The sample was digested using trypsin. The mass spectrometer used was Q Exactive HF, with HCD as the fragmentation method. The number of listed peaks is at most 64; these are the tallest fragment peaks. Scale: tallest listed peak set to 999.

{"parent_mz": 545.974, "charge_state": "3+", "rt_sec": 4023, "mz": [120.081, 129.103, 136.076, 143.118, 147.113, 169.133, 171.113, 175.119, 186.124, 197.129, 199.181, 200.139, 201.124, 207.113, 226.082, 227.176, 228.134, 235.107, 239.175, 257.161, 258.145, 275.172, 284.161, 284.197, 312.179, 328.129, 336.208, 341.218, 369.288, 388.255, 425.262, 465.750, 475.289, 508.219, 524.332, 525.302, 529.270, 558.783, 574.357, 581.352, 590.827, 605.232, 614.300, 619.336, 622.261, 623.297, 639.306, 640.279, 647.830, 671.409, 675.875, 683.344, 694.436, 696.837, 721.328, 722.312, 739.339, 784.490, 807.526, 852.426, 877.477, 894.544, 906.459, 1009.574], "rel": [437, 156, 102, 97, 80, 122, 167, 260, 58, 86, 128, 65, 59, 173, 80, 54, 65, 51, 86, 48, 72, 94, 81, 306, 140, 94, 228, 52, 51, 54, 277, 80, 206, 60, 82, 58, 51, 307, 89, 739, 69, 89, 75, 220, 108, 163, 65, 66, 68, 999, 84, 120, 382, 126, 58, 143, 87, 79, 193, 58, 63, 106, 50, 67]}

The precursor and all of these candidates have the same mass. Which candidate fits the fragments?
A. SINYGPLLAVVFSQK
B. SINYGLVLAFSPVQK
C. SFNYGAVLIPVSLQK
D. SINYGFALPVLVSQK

Choice C (SFNYGAVLIPVSLQK).

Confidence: high, 99%
Annotation: y1 at 147.113, y2 at 275.172, y3 at 388.255, y4 at 475.289, y5 at 574.357, y6 at 671.409, y6 2+ at 336.208, y7 at 784.490, b2 at 235.107, b6 at 640.279, b7 at 739.339, b8 at 852.426, y1-H2O at 129.103, y2-H2O at 257.161, y2-NH3 at 258.145, b6-H2O at 622.261, b7-H2O at 721.328, b7-NH3 at 722.312, a2 at 207.113, internal-GAV at 228.134, internal-PVS at 284.161, internal-GAVL at 341.218, internal-PVSLQ at 525.302, immonium F at 120.081, immonium Y at 136.076
Probable second peptide in the scan: LGILGGGGDSLIGVLHR, 3+, precursor 545.32. Ions: b2 at 171.113, y1 at 175.119, b3 at 284.197, y2 at 312.179, y3 at 425.262, y4 at 524.332, y5 at 581.352, y6 at 694.436, y9 at 1009.574